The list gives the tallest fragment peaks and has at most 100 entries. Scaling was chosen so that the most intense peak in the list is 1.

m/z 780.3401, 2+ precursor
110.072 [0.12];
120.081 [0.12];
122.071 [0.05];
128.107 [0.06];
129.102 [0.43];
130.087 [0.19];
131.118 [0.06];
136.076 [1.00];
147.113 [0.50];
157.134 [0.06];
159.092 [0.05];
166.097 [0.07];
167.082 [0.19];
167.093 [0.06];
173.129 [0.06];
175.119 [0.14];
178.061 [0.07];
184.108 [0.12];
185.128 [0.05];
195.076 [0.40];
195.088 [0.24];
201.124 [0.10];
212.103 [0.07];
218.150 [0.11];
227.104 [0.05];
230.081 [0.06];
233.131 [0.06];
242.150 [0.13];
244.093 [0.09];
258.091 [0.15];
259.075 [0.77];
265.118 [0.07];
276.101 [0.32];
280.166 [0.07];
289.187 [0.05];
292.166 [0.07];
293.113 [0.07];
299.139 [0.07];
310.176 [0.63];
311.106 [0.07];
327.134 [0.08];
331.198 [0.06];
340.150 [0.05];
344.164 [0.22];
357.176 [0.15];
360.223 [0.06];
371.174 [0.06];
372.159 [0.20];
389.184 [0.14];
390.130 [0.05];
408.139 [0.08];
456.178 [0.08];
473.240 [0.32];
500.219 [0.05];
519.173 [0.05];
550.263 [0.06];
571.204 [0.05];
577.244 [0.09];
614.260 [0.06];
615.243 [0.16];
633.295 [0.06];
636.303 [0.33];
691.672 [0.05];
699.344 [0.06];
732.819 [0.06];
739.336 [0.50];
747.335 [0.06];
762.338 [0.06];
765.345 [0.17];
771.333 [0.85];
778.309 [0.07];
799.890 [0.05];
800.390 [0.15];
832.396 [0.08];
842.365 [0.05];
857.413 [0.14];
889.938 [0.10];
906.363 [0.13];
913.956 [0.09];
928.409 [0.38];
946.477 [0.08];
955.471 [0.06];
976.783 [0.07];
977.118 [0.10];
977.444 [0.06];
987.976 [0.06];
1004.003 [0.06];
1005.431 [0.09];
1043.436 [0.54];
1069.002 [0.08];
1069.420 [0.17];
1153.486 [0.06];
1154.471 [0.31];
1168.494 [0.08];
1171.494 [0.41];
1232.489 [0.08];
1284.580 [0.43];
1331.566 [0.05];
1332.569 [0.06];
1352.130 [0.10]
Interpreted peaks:
147.113	y1 +K
310.176	y2 +Y
473.240	y3 +Y
636.303	y4 +Y
765.345	y5 +E
928.409	y6 +Y
1043.436	y7 +D
1171.494	y8 +Q
1284.580	y9 +I
276.101	b2 +QM(ox)
389.184	b3 +I
129.102	y1-H2O
130.087	y1-NH3
292.166	y2-H2O
747.335	y5-H2O
1153.486	y8-H2O
1154.471	y8-NH3
577.244	y8-H2O²⁺
212.103	b2-CH4SO
258.091	b2-H2O
259.075	b2-NH3
371.174	b3-H2O
372.159	b3-NH3
500.219	b4-NH3
614.260	b5-H2O
615.243	b5-NH3
778.309	b6-NH3
906.363	b7-H2O
1069.420	b8-H2O
1232.489	b9-H2O
771.333	p-H2O²⁺
242.150	int(IQ)
244.093	int(QD)
265.118	int(YE-CO)
293.113	int(YE)
299.139	int(YY-CO)
327.134	int(YY)
357.176	int(IQD)
390.130	int(DYE-H2O)
408.139	int(DYE)
456.178	int(YEY)
571.204	int(DYEY)
136.076	immonium Y
Rank 1: QM(ox)IQDYEYYYK, high, 99%
Chemical formula: C72H98N14O23S
Bonds covered: 9 of 10
Organism: Drosophila melanogaster
Neutral mass: 1558.666 Da

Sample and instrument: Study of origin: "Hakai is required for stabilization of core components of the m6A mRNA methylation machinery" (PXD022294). Derived from Drosophila melanogaster. Conditions of this sample: strain: S2R+; material: cells; genotype: control knockdown (lacZ dsRNA). Proteolytic enzyme: trypsin. Setup: Q Exactive Plus, HCD.